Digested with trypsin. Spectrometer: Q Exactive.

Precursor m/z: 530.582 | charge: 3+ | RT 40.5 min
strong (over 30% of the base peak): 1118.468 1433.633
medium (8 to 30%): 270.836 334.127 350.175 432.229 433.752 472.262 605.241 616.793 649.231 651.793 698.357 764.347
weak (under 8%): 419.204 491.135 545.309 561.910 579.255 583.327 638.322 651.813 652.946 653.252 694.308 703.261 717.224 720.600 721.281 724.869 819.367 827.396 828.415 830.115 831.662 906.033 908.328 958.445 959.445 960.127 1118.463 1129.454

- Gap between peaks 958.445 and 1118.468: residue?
  The spacing comes out at 160.023. That corresponds to cysteine (C) with carbamidomethylation, residue mass 160.031.

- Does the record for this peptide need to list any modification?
  Yes, it has carbamidomethylation on C6.

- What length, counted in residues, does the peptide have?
  A total of 14 residues.

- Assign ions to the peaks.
  1433.633: y12; 1118.468: y9; 651.793: y11(2+); 698.357: y6; 472.262: b5; 827.396: y7; 583.327: y5; 958.445: y8

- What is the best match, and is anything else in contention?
  * GVMALC[+57.0215]MEDGTLHR - 99%

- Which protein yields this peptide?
  Succinate dehydrogenase [ubiquinone] flavoprotein subunit, mitochondrial (CHLRE_14g619133v5, A8HP06), residues 221 to 234.

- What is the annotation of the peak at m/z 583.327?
  The peak at m/z 583.327 comes from y5, that is, the last 5 residues (GTLHR), charge 1+.

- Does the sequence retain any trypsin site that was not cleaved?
  Missed cleavages: none.